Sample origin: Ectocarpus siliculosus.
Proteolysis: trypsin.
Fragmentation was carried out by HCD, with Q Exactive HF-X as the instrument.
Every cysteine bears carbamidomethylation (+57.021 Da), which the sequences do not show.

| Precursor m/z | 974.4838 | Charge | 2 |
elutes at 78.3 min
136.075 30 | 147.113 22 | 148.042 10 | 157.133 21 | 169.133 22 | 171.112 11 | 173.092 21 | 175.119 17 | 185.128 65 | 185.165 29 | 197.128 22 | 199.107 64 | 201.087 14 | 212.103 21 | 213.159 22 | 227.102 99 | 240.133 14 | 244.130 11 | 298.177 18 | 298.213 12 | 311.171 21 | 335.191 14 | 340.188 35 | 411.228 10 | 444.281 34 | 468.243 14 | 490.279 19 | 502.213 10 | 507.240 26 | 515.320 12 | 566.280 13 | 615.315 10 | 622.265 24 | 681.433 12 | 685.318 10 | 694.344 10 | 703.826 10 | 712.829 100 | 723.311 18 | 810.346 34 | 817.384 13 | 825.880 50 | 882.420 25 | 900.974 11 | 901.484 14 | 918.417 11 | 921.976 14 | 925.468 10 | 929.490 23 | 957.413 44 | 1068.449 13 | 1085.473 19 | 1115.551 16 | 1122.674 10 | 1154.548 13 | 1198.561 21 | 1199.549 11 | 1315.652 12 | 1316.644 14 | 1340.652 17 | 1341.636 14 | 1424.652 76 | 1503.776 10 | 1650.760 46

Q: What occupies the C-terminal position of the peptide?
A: K, that is, lysine.

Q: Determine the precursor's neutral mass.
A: From (m/z − 1.00728) × 2 we get 1946.953 Da.

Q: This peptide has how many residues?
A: 18 residues long.

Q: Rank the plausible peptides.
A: LALPEPELQFSTN[Deamidated]GDTSK
Confidence in the match: 99%

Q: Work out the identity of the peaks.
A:
y13^2+ 712.829
int. PE 227.102
y13 1424.652
b2 185.128
int. PE-CO 199.107
y15^2+ 825.880
y15 1650.760
y9 957.413
int. LPE 340.188
y8 810.346
y5 507.240
y16^2+ 882.420
y6 622.265
y1 147.113
a2 157.133
y11 1198.561
y10 1085.473
y7 723.311
int. PELQ 468.243
y3 335.191
y10-NH3 1068.449
int. PEPEL 566.280
b3 298.213
y13-H2O^2+ 703.826
int. PEPELQ 694.344
int. PELQF 615.315

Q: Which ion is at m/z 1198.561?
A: The ion y11 gives the peak at m/z 1198.561; it corresponds to the last 11 residues (LQFSTNGDTSK), charge 1+.

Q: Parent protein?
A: Uncharacterized protein (Esi_0149_0065, D7FKW6), residues 233 to 250.